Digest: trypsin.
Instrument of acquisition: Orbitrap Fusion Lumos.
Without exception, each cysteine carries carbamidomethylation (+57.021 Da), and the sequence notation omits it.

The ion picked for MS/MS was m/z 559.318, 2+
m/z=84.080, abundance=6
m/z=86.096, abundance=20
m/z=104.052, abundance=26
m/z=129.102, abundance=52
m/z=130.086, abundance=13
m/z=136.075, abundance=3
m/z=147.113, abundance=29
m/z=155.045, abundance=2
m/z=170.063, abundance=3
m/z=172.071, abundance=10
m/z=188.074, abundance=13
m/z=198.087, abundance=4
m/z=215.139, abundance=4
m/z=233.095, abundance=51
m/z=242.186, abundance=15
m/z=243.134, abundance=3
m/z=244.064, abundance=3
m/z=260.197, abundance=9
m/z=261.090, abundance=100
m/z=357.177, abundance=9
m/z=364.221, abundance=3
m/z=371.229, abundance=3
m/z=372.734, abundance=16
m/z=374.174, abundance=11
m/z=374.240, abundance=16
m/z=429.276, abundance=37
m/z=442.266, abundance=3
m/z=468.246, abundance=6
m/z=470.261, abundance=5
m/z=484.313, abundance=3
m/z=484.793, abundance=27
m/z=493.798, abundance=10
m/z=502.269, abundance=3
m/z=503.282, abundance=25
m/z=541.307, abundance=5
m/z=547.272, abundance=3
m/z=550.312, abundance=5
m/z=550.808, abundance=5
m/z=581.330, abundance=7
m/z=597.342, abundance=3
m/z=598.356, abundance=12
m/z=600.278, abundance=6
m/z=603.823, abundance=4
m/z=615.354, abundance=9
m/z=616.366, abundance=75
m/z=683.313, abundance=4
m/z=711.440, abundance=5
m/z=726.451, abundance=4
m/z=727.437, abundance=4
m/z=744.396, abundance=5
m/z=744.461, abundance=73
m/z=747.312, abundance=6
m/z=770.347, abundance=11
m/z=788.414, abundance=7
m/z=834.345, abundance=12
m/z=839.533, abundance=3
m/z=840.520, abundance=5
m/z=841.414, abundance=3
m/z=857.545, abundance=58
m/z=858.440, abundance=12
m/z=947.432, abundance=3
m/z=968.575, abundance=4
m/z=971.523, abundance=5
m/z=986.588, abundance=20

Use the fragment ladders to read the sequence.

The precursor at m/z 559.318, charge 2+, has a neutral mass of 1116.621 Da.

y series | from C-terminus | start H2O + H+ (19.018):
y1 147.113: +128.095 = K
y2 260.197: +113.084 = L/I
y3 374.240: +114.043 = N
y4 503.282: +129.042 = E
y5 616.366: +113.084 = L/I
y6 744.461: +128.095 = K
y7 857.545: +113.084 = L/I
y8 986.588: +129.043 = E
Going from the last y ion to the whole peptide (MH+): 131.04 = M

b ladder from the N-terminus, baseline proton = 1.007:
b2 261.090: +260.083 = possibly E + M
b3 374.174: +113.084 = L/I
b4 502.269: +128.095 = K
b5 615.354: +113.085 = L/I
b6 744.396: +129.042 = E
b7 858.440: +114.044 = N
b8 971.523: +113.083 = L/I
The gap from the last b ion to the whole peptide (MH+, less water) is 128.10, which corresponds to K

The assignment is MEIKIENLK, and calculation gives its mass as 1116.621 Da. The ladders do not distinguish L from I.

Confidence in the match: very strong
Ions assigned:
261.090 b2
616.366 y5
744.461 y6
857.545 y7
129.102 y1-18
233.095 a2
429.276 y7^2+
147.113 y1
484.793 y8-18^2+
104.052 imm(M)
503.282 y4
986.588 y8
86.096 imm(L/I)
374.240 y3
372.734 y6^2+
242.186 y2-18
130.086 y1-17
858.440 b7
598.356 y5-18
374.174 b3
493.798 y8^2+
615.354 b5
260.197 y2
357.177 int. IEN
84.080 imm(K-17)
744.396 b6
971.523 b8
550.808 prec-17^2+
550.312 prec-18^2+
840.520 y7-17
470.261 int. IENL
727.437 y6-17
968.575 y8-18
726.451 y6-18
215.139 int. EI-28
364.221 y6-17^2+
502.269 b4
841.414 b7-17
597.342 b5-18
484.313 int. EIKI
371.229 int. EIK
243.134 int. EI
839.533 y7-18
Probable second peptide in the scan: GNLSM(ox)DFYR (2+, m/z 559.75): b2 172.071, y4 600.278, y5 747.312, y6 834.345, y7 947.432